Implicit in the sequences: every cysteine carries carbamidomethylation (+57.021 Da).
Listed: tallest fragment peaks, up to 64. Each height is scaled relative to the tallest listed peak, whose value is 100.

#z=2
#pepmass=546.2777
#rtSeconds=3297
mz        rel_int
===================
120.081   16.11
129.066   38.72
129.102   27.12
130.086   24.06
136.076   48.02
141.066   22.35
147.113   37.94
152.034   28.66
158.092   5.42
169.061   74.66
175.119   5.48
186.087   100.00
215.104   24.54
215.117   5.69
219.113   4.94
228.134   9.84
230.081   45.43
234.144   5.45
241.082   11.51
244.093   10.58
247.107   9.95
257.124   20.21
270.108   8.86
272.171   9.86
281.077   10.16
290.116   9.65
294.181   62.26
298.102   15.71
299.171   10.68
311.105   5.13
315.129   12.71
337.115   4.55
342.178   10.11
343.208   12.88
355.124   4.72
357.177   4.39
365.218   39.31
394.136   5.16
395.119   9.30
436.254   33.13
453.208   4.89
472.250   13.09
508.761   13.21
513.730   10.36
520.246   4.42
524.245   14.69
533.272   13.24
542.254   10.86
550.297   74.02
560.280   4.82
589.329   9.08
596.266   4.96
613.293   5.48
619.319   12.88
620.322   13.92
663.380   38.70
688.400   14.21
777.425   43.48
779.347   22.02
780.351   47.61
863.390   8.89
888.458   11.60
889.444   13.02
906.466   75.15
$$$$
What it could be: {"GQENINAAFK": "99%"}
Monoisotopic mass: 1090.5407 Da; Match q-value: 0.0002; Source protein: Large ribosomal subunit protein bL25 (rplY, B9LA47); Position in protein: 32-41; Neutral mass: 1090.541 Da; Order taken from the database: G1-Q2
Peak assignments:
ion	m/z
y1	147.113
y2	294.181
y3	365.218
y4	436.254
y5	550.297
y6	663.380
y7	777.425
y8	906.466
b2	186.087
b3	315.129
b5	542.254
y1-H2O	129.102
y1-NH3	130.086
y5-NH3	533.272
y8-H2O	888.458
y8-NH3	889.444
y9-H2O^2	508.761
b2-NH3	169.061
b3-NH3	298.102
b5-H2O	524.245
a2	158.092
internal-AF	219.113
internal-NI	228.134
internal-EN	244.093
internal-NAA	257.124
internal-INA	299.171
internal-NIN	342.178
internal-ENI	357.177
imm F	120.081

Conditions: The sample is from Nautilia sp. PV-1. Experimental condition: strain: PV-1; material: cells; genome: NZ_CP026530. enzyme=trypsin. Instrument used: Q Exactive HF.